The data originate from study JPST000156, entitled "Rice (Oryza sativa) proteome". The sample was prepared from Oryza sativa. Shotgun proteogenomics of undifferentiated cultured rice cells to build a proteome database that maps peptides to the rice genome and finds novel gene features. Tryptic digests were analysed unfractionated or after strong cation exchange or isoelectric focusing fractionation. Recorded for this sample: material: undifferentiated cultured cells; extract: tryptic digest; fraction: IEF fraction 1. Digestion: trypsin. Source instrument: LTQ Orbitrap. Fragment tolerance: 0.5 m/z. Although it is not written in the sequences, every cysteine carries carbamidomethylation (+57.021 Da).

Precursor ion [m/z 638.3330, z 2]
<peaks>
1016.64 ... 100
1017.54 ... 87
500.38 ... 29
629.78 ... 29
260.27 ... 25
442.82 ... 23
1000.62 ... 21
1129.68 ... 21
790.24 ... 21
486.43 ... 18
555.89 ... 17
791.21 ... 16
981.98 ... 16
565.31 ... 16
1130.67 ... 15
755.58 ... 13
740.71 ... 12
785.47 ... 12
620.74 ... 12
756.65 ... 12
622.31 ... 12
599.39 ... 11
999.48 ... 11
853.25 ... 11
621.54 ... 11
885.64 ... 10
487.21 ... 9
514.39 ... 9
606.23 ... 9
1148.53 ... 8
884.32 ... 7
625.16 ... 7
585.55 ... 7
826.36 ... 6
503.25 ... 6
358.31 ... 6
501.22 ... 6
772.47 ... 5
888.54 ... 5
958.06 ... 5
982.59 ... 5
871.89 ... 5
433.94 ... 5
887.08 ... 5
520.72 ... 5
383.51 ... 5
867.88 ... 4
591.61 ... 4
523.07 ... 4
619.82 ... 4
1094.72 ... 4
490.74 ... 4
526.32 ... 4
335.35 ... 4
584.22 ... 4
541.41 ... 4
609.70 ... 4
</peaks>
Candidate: FEDEIRPELK
How sure: 99%
PTMs: none; Molecular formula: C57H90N14O19; Calculated monoisotopic mass: 1274.6507 Da; Precursor mass error: +0.6 ppm; Intensity explained: 38%; From protein: Peptidyl-prolyl cis-trans isomerase (Os08g0559400, A3BVR3); Protein positions: 80-89; Organism: Oryza sativa; Neutral mass: 1274.651 Da
Ion assignments: 1016.64 = b8 | 500.38 = y8++ | 260.27 = y2 | 442.82 = y7++ | 1129.68 = b9 | 486.43 = y4 | 555.89 = y9-H2O++ | 1130.67 = b9 iso1 | 755.58 = y6 | 999.48 = b8-NH3 or y8 | 503.25 = b4-H2O | 772.47 = b6-H2O | 982.59 = y8-NH3